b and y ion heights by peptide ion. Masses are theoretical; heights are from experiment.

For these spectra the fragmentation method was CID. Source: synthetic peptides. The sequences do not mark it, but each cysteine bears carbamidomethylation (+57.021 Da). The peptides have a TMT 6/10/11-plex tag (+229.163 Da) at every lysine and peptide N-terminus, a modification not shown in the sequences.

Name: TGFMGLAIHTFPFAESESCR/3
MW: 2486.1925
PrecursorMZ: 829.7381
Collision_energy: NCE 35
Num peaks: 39
388.239 1 b2
422.182 5 y3
535.308 2 b3
541.732 5 y9 2+
551.224 2 y4
579.321 34 b9 2+
615.266 7 y10 2+
629.844 47 b10 2+
638.256 10 y5
666.348 5 b4
703.379 15 b11 2+
723.370 17 b5
734.320 20 y12 2+
751.905 8 b12 2+
767.299 8 y6
790.862 8 y13 2+
836.454 10 b6
838.336 7 y7
860.958 6 b14 2+
882.922 1 y15 2+
907.491 40 b7
911.433 2 y16 2+
925.479 10 b15 2+
968.995 2 b16 2+
976.953 5 y17 2+
985.404 8 y8
1020.575 62 b8
1033.516 5 b17 2+
1050.488 2 y18 2+
1077.032 5 b18 2+
1078.998 3 y19 2+
1082.457 100 y9
1157.048 9 b19 2+
1157.634 7 b9
1229.526 29 y10
1258.682 1 b10
1330.573 22 y11
1467.632 5 y12
1502.803 2 b12

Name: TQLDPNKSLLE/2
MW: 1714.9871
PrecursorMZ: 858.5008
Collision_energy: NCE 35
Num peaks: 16
331.218 3 b1
459.276 6 b2
572.361 5 b3
572.824 1 y8 2+
628.374 6 b7 2+
629.366 2 y9 2+
671.890 14 b8 2+
687.387 100 b4
728.432 29 b9 2+
784.974 45 b10 2+
818.518 2 y5
898.483 1 b6
1029.614 89 y7
1144.641 6 y8
1257.725 2 y9
1385.784 2 y10

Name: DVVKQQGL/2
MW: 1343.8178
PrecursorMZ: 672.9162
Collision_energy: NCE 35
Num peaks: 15
345.197 52 b1
401.753 1 y5 2+
444.266 35 b2
445.241 7 y4
451.287 43 y6 2+
500.821 25 y7 2+
514.829 73 b5 2+
543.334 32 b3
578.858 100 b6 2+
607.369 52 b7 2+
802.498 45 y5
900.592 18 b4
901.567 41 y6
1000.635 43 y7
1028.651 10 b5

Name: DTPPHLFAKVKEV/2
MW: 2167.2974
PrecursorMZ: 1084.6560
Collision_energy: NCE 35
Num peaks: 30
345.197 12 b1
446.245 6 b2
543.298 4 b3
554.803 10 b8 2+
604.387 6 y3
640.350 8 b4
696.455 4 y8 2+
703.455 19 y4
733.432 8 b9 2+
764.984 12 y9 2+
777.409 8 b5
782.966 2 b10 2+
813.511 15 y10 2+
862.037 50 y11 2+
890.493 15 b6
912.561 100 y12 2+
961.595 17 b11 2+
1026.116 29 b12 2+
1037.562 8 b7
1060.713 8 y5
1108.599 4 b8
1131.750 8 y6
1278.819 17 y7
1391.903 8 y8
1465.857 4 b9
1528.962 6 y9
1564.925 4 b10
1626.014 6 y10
1723.067 8 y11
1824.115 6 y12

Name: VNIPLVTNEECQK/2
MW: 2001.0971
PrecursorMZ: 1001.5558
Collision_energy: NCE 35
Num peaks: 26
329.239 9 b1
376.276 5 y1
443.282 37 b2
504.334 2 y2
556.366 44 b3
653.418 3 b4
664.365 11 y3
723.877 6 y10 2+
766.502 13 b5
793.408 10 y4
837.440 3 y12 2+
865.571 19 b6
922.450 9 y5
966.619 6 b7
1036.493 10 y6
1080.661 2 b8
1137.541 31 y7
1209.704 4 b9
1236.609 11 y8
1338.747 6 b10
1349.693 3 y9
1446.746 100 y10
1498.777 2 b11
1559.830 6 y11
1626.836 3 b12
1673.873 11 y12

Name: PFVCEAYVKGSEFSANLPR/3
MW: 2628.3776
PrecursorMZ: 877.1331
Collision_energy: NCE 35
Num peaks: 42
272.172 9 y2
329.188 5 y6 2+
385.256 5 y3
402.722 3 y7 2+
467.243 2 y8 2+
474.291 29 b2
499.299 7 y4
539.270 5 y10 2+
570.336 19 y5
573.360 40 b3
657.368 21 y6
717.899 45 y11 2+
733.390 34 b4
767.433 43 y12 2+
776.934 88 b9 2+
804.436 62 y7
805.444 59 b10 2+
848.960 86 b11 2+
862.433 69 b5
884.483 29 y14 2+
913.482 64 b12 2+
933.479 57 y8
949.004 17 y15 2+
987.016 24 b13 2+
1020.511 36 y9
1029.020 83 y16 2+
1030.532 38 b14 2+
1066.050 17 b15 2+
1077.532 100 y10
1078.554 97 y17 2+
1096.533 45 b7
1123.072 67 b16 2+
1152.088 22 y18 2+
1179.614 45 b17 2+
1195.602 29 b8
1228.140 45 b18 2+
1434.790 19 y11
1533.859 12 y12
1552.860 3 b9
1696.922 5 y13
1767.959 3 y14
1897.002 2 y15